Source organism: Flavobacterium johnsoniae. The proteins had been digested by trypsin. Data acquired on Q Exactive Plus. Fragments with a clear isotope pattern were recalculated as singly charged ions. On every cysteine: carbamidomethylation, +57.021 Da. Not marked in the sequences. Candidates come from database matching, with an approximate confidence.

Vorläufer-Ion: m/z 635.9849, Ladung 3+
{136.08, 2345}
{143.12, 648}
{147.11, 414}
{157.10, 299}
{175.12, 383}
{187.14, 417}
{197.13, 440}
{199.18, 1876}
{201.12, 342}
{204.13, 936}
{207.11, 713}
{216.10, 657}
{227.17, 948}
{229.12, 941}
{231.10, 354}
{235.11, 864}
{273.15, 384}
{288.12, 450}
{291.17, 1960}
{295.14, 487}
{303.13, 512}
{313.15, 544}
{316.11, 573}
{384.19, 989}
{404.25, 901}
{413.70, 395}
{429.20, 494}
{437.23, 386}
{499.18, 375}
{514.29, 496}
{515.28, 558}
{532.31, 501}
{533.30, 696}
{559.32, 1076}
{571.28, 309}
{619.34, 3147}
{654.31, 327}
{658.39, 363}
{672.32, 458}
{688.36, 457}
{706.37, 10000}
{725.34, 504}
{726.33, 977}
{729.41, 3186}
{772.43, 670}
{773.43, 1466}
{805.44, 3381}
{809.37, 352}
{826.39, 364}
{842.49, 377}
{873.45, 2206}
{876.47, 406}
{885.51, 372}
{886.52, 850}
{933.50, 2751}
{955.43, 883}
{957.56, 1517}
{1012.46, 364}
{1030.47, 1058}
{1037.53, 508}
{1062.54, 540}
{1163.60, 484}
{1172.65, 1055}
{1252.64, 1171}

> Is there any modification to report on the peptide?
The answer is no.

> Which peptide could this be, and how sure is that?
ILDDNTATEGAVSSQLSGK
Chance of being right: 0.99

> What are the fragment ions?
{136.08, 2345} [?]
{143.12, 648} [?]
{147.11, 414} [y_1]
{157.10, 299} [?]
{175.12, 383} [?]
{187.14, 417} [?]
{197.13, 440} [?]
{199.18, 1876} [a_2]
{201.12, 342} [LS internal]
{204.13, 936} [y_2]
{207.11, 713} [?]
{216.10, 657} [NT internal]
{227.17, 948} [b_2]
{229.12, 941} [LD internal]
{231.10, 354} [TE internal]
{235.11, 864} [?]
{273.15, 384} [y_3-H2O]
{288.12, 450} [TEG internal]
{291.17, 1960} [y_3]
{295.14, 487} [?]
{303.13, 512} [SSQ internal]
{313.15, 544} [?]
{316.11, 573} [?]
{384.19, 989} [?]
{404.25, 901} [y_4]
{413.70, 395} [?]
{429.20, 494} [?]
{437.23, 386} [?]
{499.18, 375} [?]
{514.29, 496} [?]
{515.28, 558} [y_5-NH3]
{532.31, 501} [y_5]
{533.30, 696} [?]
{559.32, 1076} [?]
{571.28, 309} [?]
{619.34, 3147} [y_6]
{654.31, 327} [b_6-H2O]
{658.39, 363} [?]
{672.32, 458} [b_6]
{688.36, 457} [y_7-H2O]
{706.37, 10000} [y_7]
{725.34, 504} [?]
{726.33, 977} [b_7-NH3]
{729.41, 3186} [?]
{772.43, 670} [?]
{773.43, 1466} [?]
{805.44, 3381} [y_8]
{809.37, 352} [?]
{826.39, 364} [b_8-H2O]
{842.49, 377} [?]
{873.45, 2206} [?]
{876.47, 406} [y_9]
{885.51, 372} [?]
{886.52, 850} [?]
{933.50, 2751} [y_10]
{955.43, 883} [b_9-H2O]
{957.56, 1517} [?]
{1012.46, 364} [b_10-H2O]
{1030.47, 1058} [b_10]
{1037.53, 508} [?]
{1062.54, 540} [y_11]
{1163.60, 484} [y_12]
{1172.65, 1055} [?]
{1252.64, 1171} [?]

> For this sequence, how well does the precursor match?
The calculated m/z equals 635.9848; accordingly, the error equals +0.1 ppm.